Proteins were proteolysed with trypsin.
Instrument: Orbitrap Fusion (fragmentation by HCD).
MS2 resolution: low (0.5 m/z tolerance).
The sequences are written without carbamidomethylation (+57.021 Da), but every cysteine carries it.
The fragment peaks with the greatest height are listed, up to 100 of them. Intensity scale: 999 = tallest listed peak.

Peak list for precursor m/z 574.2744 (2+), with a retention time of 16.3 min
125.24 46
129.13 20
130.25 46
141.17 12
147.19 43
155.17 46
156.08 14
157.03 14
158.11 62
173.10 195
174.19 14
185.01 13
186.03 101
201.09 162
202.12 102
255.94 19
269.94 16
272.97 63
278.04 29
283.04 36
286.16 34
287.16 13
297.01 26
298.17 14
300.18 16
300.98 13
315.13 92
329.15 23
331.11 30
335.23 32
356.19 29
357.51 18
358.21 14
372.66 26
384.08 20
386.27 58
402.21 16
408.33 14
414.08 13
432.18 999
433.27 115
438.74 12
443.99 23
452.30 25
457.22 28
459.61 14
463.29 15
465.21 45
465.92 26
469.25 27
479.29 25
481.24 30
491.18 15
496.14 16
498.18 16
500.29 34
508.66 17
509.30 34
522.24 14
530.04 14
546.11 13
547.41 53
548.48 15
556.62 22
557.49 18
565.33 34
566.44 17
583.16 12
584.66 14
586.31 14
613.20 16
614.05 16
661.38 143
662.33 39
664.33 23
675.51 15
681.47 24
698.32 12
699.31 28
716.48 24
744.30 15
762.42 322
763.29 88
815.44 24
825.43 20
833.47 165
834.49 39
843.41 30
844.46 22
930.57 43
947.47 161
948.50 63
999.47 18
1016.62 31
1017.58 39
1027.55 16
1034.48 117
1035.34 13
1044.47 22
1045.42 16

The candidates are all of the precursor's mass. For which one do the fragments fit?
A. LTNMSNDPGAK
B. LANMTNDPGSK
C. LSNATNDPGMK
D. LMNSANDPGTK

LSNATNDPGMK, candidate C.

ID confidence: very high
Fragment ions:
| m/z | ion |
|---|---|
| 147.19 | y1 +K |
| 335.23 | y3 +GM |
| 432.18 | y4 +P |
| 547.41 | y5 +D |
| 661.38 | y6 +N |
| 762.42 | y7 +T |
| 833.47 | y8 +A |
| 947.47 | y9 +N |
| 1034.48 | y10 +S |
| 201.09 | b2 +LS |
| 315.13 | b3 +N |
| 386.27 | b4 +A |
| 716.48 | b7 +TND |
| 815.44 | y8-H2O |
| 1017.58 | y10-NH3 |
| 469.25 | b5-H2O |
| 699.31 | b7-NH3 |
| 173.10 | a2 |
| 565.33 | prec-H2O 2+ |
| 433.27 | y4 13C |
| 548.48 | y5 13C |
| 662.33 | y6 13C |
| 763.29 | y7 13C |
| 834.49 | y8 13C |
| 948.50 | y9 13C |
| 1035.34 | y10 13C |